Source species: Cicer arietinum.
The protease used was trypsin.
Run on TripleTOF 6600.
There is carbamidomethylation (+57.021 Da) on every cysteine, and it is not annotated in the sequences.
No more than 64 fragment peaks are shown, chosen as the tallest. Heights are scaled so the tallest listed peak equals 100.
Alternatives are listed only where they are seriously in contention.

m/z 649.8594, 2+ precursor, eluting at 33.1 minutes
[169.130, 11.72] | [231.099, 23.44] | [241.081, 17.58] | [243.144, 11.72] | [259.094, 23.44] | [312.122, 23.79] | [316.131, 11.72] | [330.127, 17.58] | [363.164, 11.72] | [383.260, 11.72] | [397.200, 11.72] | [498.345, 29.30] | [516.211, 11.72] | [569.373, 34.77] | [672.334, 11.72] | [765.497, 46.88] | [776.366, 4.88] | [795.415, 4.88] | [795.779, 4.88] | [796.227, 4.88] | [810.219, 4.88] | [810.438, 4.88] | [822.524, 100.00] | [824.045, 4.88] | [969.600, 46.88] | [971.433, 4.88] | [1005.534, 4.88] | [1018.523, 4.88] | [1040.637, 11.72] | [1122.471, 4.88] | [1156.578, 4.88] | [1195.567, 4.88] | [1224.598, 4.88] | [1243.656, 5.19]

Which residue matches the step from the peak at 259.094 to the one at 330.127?
Delta = 71.033; match: alanine (A) (residue mass 71.037).

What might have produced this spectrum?
EEAFGPVAPLLR, probability 99%

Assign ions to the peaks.
231.099 a2 | 241.081 b2-H2O | 259.094 b2 | 312.122 b3-H2O | 330.127 b3 | 383.260 y7++ | 498.345 y4 | 516.211 b5-H2O | 569.373 y5 | 765.497 y7 | 822.524 y8 | 969.600 y9 | 1040.637 y10

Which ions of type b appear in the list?
b2 and b3.

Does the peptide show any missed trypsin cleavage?
It has none.

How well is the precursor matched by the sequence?
Using the theoretical m/z of 649.8588, one obtains an error of +0.9 ppm.

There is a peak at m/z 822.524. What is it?
The identity of the m/z 822.524 peak is y8: the last 8 residues (GPVAPLLR), charge 1+.